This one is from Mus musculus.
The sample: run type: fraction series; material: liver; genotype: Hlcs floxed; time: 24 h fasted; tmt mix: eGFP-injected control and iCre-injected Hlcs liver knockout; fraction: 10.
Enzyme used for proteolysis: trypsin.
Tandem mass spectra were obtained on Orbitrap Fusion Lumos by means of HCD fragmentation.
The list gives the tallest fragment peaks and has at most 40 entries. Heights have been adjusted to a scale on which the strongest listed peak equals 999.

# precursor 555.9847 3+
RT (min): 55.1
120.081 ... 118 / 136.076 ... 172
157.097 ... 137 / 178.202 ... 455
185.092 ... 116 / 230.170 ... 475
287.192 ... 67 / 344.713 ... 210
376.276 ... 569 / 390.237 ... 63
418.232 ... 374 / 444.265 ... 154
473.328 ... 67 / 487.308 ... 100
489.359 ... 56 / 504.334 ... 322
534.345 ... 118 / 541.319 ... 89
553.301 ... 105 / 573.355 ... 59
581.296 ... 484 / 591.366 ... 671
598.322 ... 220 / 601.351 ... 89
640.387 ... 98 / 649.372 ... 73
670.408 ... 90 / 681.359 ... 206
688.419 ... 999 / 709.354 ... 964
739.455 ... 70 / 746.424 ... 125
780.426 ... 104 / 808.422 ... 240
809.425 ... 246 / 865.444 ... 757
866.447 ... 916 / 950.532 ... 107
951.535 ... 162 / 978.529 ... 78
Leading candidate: [+229.1629]-GMYQVGLPSQK[+229.1629], probability 0.99
Molecular formula: C69[13C]8H126N16[15N]2O20S
Calculated monoisotopic mass: 1664.9326 Da
Matched intensity: 73%
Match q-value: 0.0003
From protein: UDP-N-acetylhexosamine pyrophosphorylase-like protein 1 (Uap1l1, Q3TW96)
Taxon: Mus musculus
Stretches of unproven order: none
Labelled peaks: 688.419 y4 | 709.354 b4 | 865.444 b6 | 591.366 y3 | 376.276 y1 | 581.296 b3 | 230.170 tag ion | 418.232 b2 | 504.334 y2 | 809.425 b5 isotope | 808.422 b5 | 344.713 y4++ | 681.359 a4 | 136.076 imm(Y) | 157.097 int(VG) | 185.092 int(PS) | 950.532 a7 | 553.301 a3 | 780.426 a5 | 487.308 y2-NH3 | 670.408 y4-H2O | 978.529 b7 | 287.192 b1 | 390.237 a2 | 573.355 y3-H2O